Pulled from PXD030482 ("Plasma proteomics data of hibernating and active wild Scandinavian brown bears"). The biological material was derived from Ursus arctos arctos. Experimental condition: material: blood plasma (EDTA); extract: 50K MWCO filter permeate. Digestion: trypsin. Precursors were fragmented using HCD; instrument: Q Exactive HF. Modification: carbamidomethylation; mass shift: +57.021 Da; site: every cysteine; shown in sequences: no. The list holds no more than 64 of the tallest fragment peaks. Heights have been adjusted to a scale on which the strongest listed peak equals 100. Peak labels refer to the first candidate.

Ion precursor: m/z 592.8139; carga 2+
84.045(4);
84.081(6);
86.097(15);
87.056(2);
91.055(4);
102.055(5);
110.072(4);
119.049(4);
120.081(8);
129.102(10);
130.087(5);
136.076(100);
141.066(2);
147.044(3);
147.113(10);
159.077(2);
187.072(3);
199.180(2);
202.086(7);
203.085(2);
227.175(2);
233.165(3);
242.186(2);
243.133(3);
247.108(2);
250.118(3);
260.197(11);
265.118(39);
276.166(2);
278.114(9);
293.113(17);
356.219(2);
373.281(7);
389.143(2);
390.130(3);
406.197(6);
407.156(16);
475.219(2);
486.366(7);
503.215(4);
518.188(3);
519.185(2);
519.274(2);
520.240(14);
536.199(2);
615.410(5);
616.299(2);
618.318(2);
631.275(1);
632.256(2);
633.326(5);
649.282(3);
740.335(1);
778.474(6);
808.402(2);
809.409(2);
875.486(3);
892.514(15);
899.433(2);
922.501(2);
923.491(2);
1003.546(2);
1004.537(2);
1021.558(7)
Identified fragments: 147.113 (y1) | 260.197 (y2) | 373.281 (y3) | 486.366 (y4) | 615.410 (y5) | 778.474 (y6) | 892.514 (y7) | 1021.558 (y8) | 293.113 (b2) | 407.156 (b3) | 129.102 (y1-H2O) | 130.087 (y1-NH3) | 242.186 (y2-H2O) | 875.486 (y7-NH3) | 1003.546 (y8-H2O) | 1004.537 (y8-NH3) | 389.143 (b3-H2O) | 390.130 (b3-NH3) | 265.118 (a2) | 199.180 (internal LI-CO) | 227.175 (internal LI) | 243.133 (internal EL) | 250.118 (internal NY-CO) | 278.114 (internal NY) | 356.219 (internal ELI) | 406.197 (internal YEL) | 520.240 (internal NYEL) | 536.199 (internal ENYE) | 84.045 (imm(E-H2O)) | 84.081 (imm(K-NH3)) | 86.097 (imm(L/I)) | 87.056 (imm(N)) | 102.055 (imm(E)) | 136.076 (imm(Y))
Sequence: YENYELILK - 0.99
Theoretical neutral mass: 1183.6125 Da; Share of listed intensity explained: 80%; Cleavages seen: 8 of 8; Order taken from the database: none